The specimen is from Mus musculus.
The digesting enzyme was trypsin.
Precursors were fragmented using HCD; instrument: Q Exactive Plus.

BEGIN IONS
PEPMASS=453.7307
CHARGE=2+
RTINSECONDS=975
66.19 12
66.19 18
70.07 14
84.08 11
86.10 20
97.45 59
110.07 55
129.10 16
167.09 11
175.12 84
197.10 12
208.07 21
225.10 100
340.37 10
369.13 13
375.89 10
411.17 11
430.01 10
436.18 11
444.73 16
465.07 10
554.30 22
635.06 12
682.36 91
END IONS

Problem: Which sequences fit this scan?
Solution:
1) SHQELHR, good, 90%

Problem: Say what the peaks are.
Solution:
86.10: imm. L/I
110.07: imm. H
175.12: y1
197.10: a2
225.10: b2
444.73: precursor-H2O²⁺
554.30: y4
682.36: y5

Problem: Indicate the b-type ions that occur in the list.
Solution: b2.

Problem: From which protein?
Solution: Actin-associated protein FAM107A (Fam107a, Q78TU8), residues 43 to 49.

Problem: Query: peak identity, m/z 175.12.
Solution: m/z 175.12 is labelled y1, which refers to the last residue (R), charge 1+.

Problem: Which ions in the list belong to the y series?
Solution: y1, y4 and y5.